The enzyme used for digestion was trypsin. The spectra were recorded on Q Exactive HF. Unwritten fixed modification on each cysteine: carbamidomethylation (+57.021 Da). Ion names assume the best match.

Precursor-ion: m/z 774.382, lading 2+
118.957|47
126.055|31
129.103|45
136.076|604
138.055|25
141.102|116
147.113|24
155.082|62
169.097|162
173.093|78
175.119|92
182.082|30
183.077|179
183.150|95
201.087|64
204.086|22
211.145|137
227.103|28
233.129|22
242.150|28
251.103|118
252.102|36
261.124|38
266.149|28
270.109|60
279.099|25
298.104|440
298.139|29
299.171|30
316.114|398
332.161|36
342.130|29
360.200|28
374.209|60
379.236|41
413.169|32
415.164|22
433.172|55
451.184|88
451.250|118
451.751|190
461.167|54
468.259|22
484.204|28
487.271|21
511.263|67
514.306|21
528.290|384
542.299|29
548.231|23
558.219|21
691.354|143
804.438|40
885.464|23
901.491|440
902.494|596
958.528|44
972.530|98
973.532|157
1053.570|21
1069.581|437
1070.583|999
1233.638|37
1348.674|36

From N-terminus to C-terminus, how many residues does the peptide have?
The peptide is 14 residues long.

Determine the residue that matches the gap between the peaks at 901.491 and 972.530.
Gap: 71.039 | Match: alanine (A) | Residue mass: 71.037

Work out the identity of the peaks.
ion	m/z
y1	175.119
y3	360.200
y5	528.290
y6	691.354
y7	804.438
y8	901.491
y8^2	451.250
y9	972.530
y10	1069.581
b2	201.087
b3	316.114
y5-NH3	511.263
b2-H2O	183.077
b3-H2O	298.104
b4-H2O	461.167
b5-H2O	558.219
a2	173.093
PA-CO internal	141.102
PA internal	169.097
PL-CO internal	183.150
PL internal	211.145
YP-CO internal	233.129
DY-CO internal	251.103
YP internal	261.124
PAP internal	266.149
DY internal	279.099
YPA internal	332.161
PLY internal	374.209
PAPL internal	379.236
PAPLY internal	542.299
imm Y	136.076

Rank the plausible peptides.
EADYPAPLYPAGQR - 0.99

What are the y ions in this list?
y1, y3, y5, y6, y7, y8, y9 and y10.